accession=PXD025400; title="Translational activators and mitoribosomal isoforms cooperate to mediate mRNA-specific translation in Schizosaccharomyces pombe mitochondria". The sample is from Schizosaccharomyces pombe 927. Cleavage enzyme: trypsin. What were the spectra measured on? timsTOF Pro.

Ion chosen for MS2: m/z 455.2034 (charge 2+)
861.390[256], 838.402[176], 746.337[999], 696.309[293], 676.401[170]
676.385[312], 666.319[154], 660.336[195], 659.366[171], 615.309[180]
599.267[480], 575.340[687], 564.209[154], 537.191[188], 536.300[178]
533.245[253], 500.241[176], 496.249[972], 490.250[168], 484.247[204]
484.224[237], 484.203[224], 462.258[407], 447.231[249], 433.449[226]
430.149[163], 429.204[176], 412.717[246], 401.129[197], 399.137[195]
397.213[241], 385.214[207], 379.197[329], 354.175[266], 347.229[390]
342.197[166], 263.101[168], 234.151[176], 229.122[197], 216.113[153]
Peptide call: YFDSSYK
Confidence: confident, 99%
Close rivals: none
Chemical formula: C43H56N8O14
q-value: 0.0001
From protein: Thiamine-repressible acid phosphatase SPBC21H7.03c (SPBC21H7.03c, O60172)
Neutral mass: 908.392 Da
Peak identities:
- 397.213: y(3)+
- 484.247: y(4)+
- 599.267: y(5)+
- 746.337: y(6)+
- 379.197: y(3)-H2O+
Looks chimeric with: SM[+15.9949]TIDLSK/2 at m/z 455.73, with y(3)+ 347.229, y(4)+ 462.258, y(5)+ 575.340, y(6)+ 676.385